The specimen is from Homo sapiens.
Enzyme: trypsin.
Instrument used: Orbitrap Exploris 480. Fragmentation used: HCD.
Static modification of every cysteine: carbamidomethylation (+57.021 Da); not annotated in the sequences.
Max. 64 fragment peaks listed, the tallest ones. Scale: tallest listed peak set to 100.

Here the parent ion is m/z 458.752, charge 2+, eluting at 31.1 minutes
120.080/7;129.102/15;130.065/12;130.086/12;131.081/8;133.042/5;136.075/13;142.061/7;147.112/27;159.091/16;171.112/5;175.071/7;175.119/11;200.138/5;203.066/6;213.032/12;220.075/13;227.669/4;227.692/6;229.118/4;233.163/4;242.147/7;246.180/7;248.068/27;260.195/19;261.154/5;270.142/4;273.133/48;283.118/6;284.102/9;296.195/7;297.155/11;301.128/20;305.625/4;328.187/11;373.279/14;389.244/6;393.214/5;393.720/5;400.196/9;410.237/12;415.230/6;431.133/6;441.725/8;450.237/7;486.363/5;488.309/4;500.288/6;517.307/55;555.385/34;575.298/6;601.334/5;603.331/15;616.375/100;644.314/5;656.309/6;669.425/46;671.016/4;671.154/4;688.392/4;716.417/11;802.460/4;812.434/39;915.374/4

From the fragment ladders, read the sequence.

Converting the precursor at m/z 458.752 (2+) to neutral mass gives 915.489 Da.

y ions, from the C-terminus, starting at water plus a proton (19.018):
y1 175.119: +156.101 = R
y3 389.244: +214.125 = a mass that would fit L/I + T
y4 517.307: +128.063 = Q
y5 616.375: +99.068 = V
y6 802.460: +186.085 = W
From: last y ion; to: whole peptide (MH+); difference: 114.04 = N

For the b series, read from the N-terminus and start from a proton (1.007):
b2 301.128: +300.121 = a mass that would fit H + Y, or N + W
b3 400.196: +99.068 = V

The steps fix NWVQ(214.125 Da)R, where a mass stands for residues that they leave open.

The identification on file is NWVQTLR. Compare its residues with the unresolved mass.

TL accounts for the 214.125 gap (calc. 214.132).
Its calculated mass is 915.493 Da, and the precursor gives 915.489.

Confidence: 0.95
Fragment annotation:
Imm-W	159.091
y1	175.119
a2	273.133
b2-H2O	283.118
b2-NH3	284.102
b2	301.128
y3	389.244
y6-NH3^2	393.214
b3	400.196
prec-NH3^2	450.237
y4	517.307
y5	616.375
y6	802.460